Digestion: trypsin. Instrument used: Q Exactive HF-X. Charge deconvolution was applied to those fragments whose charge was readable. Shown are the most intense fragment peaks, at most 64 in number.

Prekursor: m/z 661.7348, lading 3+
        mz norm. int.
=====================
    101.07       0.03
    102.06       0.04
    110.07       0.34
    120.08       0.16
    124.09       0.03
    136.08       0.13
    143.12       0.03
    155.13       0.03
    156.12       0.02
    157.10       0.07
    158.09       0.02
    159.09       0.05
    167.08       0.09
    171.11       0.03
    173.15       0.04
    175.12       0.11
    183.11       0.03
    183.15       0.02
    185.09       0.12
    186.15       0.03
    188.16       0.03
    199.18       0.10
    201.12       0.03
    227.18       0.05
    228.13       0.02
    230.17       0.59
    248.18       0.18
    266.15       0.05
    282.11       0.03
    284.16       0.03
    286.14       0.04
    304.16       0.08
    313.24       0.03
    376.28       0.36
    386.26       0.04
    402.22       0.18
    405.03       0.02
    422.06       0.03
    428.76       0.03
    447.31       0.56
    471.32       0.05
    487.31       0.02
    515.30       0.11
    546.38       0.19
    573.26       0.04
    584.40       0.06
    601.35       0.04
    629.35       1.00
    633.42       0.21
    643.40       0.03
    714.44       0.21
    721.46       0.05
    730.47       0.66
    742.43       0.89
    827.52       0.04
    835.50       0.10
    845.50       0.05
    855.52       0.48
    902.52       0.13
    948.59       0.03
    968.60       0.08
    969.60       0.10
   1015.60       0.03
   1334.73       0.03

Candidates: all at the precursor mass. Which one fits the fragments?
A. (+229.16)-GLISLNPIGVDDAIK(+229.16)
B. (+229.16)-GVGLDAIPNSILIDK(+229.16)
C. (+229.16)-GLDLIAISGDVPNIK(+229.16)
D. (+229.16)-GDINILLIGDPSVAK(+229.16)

Which one? D, (+229.16)-GDINILLIGDPSVAK(+229.16). Count of matched b and y ions: 2 for A, 4 for B, 2 for C and 14 for D.

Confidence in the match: 99%
Matched peaks:
m/z 376.28: y1
m/z 447.31: y2
m/z 546.38: y3
m/z 633.42: y4
m/z 730.47: y5
m/z 845.50: y6
m/z 902.52: y7
m/z 1015.60: y8
m/z 402.22: b2
m/z 515.30: b3
m/z 629.35: b4
m/z 742.43: b5
m/z 855.52: b6
m/z 968.60: b7
m/z 487.31: a3
m/z 601.35: a4
m/z 714.44: a5
m/z 827.52: a6
m/z 143.12: internal IG-28
m/z 157.10: internal PS-28
m/z 167.08: internal PS-18
m/z 171.11: internal IG
m/z 185.09: internal PS
m/z 199.18: internal IL-28
m/z 227.18: internal IL
m/z 228.13: internal IN
m/z 266.15: internal PSV-18
m/z 284.16: internal PSV
m/z 286.14: internal IGD
m/z 230.17: tag ion